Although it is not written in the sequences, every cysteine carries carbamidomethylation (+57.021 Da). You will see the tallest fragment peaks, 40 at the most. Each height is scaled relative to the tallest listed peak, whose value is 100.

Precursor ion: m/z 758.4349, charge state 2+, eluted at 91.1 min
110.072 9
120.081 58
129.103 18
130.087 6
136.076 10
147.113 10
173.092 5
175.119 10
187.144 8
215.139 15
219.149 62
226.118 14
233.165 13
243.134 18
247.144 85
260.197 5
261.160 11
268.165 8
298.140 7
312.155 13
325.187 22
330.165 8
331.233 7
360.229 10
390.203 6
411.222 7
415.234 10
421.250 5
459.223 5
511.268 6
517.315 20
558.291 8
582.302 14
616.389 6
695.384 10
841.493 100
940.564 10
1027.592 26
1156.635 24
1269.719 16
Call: VFIESVPQVWALK, confident, 99%
Mods: none | Chemical formula: C74H114N16O18 | Error: +3.7 ppm | Bonds covered: 9 of 12
Ion assignments: 120.081 is Imm-F | 129.103 is y1-H2O+ | 130.087 is y1-NH3+ | 147.113 is y1+ | 215.139 is IE-CO internal | 219.149 is a2+ | 226.118 is PQ internal | 233.165 is FI-CO internal | 243.134 is IE internal | 247.144 is b2+ | 260.197 is y2+ | 261.160 is FI internal | 312.155 is IES-H2O internal | 325.187 is VPQ internal | 330.165 is IES internal | 331.233 is y3+ | 360.229 is b3+ | 390.203 is FIE internal | 421.250 is y7++ | 511.268 is PQVW internal | 517.315 is y4+ | 558.291 is b5-H2O+ | 582.302 is PQVWA internal | 695.384 is PQVWAL internal | 841.493 is y7+ | 940.564 is y8+ | 1027.592 is y9+ | 1156.635 is y10+ | 1269.719 is y11+

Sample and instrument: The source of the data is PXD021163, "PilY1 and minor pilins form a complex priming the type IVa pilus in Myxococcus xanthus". Sample origin: Myxococcus xanthus DK 1622. Sample details: strain: DK1622 derivative. The proteins underwent trypsin digestion. Note that the instrument was Q Exactive.